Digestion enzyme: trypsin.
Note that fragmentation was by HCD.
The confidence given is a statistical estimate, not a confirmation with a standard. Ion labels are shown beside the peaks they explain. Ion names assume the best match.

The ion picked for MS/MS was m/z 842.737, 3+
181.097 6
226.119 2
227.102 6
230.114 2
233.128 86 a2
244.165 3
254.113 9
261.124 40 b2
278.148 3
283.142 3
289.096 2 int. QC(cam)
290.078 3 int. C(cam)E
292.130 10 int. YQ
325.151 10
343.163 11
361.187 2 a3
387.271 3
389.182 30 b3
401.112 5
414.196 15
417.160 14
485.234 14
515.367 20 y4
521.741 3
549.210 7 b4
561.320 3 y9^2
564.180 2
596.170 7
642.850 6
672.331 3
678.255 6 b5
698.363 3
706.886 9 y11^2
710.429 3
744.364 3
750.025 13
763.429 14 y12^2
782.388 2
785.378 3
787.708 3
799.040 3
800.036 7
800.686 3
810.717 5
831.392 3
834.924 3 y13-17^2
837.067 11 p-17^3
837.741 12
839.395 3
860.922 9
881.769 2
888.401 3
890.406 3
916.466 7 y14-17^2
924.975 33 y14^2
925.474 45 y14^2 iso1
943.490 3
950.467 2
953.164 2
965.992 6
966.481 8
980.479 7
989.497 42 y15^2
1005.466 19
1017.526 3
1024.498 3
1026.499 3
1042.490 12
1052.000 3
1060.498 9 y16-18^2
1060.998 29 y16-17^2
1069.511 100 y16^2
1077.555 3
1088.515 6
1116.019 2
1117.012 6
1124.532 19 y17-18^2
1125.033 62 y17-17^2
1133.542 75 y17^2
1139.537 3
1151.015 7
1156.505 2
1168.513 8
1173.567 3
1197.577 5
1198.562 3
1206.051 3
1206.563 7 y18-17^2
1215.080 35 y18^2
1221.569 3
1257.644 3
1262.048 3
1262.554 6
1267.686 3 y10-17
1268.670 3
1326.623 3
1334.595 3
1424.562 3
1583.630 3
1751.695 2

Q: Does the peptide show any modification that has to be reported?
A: Yes, namely carbamidomethylation on C4 and carbamidomethylation on C7.

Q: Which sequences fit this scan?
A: PYQC(cam)EYC(cam)LQYFSRTDRVLK - near certain

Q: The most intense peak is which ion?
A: m/z 1069.511 is identified as y16^2, representing the last 16 residues (CEYCLQYFSRTDRVLK), charge 2+.

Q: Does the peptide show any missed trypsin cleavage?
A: It contains 2, located after R13 and R16.

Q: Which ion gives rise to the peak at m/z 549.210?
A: The identity of the m/z 549.210 peak is b4: the first 4 residues (PYQC), charge 1+.